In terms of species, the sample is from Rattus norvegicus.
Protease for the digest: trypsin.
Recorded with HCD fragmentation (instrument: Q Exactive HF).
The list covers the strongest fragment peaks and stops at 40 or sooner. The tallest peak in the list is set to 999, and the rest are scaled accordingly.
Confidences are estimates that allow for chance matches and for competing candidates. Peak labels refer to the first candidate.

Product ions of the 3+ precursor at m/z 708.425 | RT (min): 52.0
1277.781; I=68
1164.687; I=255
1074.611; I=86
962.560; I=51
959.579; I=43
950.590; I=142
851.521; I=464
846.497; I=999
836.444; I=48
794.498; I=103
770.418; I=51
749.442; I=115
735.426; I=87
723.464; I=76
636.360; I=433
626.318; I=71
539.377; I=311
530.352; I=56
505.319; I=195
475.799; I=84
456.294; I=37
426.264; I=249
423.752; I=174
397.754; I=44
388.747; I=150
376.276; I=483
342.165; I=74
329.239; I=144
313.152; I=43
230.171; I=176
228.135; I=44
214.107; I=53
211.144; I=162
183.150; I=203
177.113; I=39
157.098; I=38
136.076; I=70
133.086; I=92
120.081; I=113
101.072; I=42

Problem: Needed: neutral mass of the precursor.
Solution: It is 2122.253 Da, since (m/z − 1.00728) × 3 gives that value.

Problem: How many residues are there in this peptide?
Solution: Residue count: 16.

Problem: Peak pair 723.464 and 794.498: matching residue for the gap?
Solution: Peak-to-peak difference 71.034; matches alanine (A), residue mass 71.037.

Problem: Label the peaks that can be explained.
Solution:
| m/z | ion |
|---|---|
| 376.276 | y1 |
| 505.319 | y2 |
| 636.360 | y3 |
| 749.442 | y4 |
| 846.497 | y5 |
| 423.752 | y5++ |
| 959.579 | y6 |
| 1074.611 | y7 |
| 329.239 | b1 |
| 539.377 | b3 |
| 723.464 | b5 |
| 794.498 | b6 |
| 851.521 | b7 |
| 950.590 | b8 |
| 1164.687 | b10 |
| 157.098 | int(GV) |
| 183.150 | int(PL-CO) |
| 211.144 | int(PL) |
| 228.135 | int(AGV) |
| 313.152 | int(PSAG) |
| 230.171 | intact tag |

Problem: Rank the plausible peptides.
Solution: [+229.1629]-VPLPSAGVVDIPIMEK[+229.1629]
Conf.: 99%

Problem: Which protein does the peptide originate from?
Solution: Pseudouridylate synthase RPUSD4, mitochondrial (Rpusd4, Q4QQT0), residues 192 to 207.

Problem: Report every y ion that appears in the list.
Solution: y1, y2, y3, y4, y5, y6 and y7.

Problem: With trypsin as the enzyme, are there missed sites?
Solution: The peptide contains none.